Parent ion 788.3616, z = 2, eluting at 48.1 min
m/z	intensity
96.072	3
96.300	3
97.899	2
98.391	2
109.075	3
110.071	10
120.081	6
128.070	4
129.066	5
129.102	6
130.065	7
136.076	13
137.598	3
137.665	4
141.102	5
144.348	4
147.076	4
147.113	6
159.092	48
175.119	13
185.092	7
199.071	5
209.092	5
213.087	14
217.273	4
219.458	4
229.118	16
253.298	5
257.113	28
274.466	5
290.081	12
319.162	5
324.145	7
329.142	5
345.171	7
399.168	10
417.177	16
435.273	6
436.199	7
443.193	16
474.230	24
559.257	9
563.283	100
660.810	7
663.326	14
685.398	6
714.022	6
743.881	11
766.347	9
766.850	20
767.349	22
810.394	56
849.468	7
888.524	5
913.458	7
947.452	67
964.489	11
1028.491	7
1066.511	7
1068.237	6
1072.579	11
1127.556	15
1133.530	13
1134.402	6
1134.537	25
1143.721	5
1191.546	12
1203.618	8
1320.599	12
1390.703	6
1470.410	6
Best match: [Delta:H(2)C(2)]-TEWWHFNLC[Carbamidomethyl]TR (high, 85%)
Precursor error: -0.1 ppm
Share of listed intensity explained: 38%
Backbone bonds with an ion: 8 of 10
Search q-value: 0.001
Annotated peaks: Imm-H at 110.071, Imm-F at 120.081, b1 at 128.070, Imm-W at 159.092, y1 at 175.119, a2 at 229.118, b2 at 257.113, y3 at 436.199, b3 at 443.193, y7 2+ at 474.230, y5 at 663.326, y6 at 810.394, y7 at 947.452, y8 at 1133.530

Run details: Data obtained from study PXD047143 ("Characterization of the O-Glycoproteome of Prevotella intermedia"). Organism of origin: Prevotella intermedia ATCC 25611 = DSM 20706. The sample: strain: ATCC 25611. Cleavage enzyme: trypsin. Note that the instrument was Orbitrap Fusion Lumos.